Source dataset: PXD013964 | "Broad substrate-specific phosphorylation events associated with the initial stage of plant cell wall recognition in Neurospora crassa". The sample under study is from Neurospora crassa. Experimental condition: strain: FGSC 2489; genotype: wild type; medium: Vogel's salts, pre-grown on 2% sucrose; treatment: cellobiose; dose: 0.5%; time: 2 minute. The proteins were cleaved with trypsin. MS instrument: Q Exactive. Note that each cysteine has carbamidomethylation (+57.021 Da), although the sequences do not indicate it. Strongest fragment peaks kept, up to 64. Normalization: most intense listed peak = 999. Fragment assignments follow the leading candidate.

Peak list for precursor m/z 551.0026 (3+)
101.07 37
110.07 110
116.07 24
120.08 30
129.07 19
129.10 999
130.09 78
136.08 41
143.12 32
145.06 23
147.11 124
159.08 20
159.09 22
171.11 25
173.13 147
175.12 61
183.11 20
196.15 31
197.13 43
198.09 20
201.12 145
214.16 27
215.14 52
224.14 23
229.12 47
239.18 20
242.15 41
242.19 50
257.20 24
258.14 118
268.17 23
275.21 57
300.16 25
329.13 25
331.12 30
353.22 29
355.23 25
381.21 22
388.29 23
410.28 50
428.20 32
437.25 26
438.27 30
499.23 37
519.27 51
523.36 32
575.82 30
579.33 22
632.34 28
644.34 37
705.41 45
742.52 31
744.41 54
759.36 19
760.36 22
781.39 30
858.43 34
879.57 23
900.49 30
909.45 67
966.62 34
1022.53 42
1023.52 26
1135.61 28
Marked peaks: 129.10 -> y1-H2O, 147.11 -> y1, 110.07 -> Imm-H, 130.09 -> y1-NH3, 275.21 -> y2, 242.19 -> b2, 705.41 -> y13++, 101.07 -> Imm-Q, 966.62 -> y8, 742.52 -> y6, 575.82 -> b11++, 257.20 -> y2-H2O, 879.57 -> y7, 388.29 -> y3
Proposed peptide: LKGSADLSHIQIIKK 0.99
Theoretical neutral mass: 1649.9828 Da
Protein: T-complex protein 1 subunit beta (NCU02207, Q7S465)
Position in protein: 187-201
Protein's organism: Neurospora crassa
Measured neutral mass: 1649.986 Da
Residues the ladder does not order: L1-K2, G3-L7, I10-Q11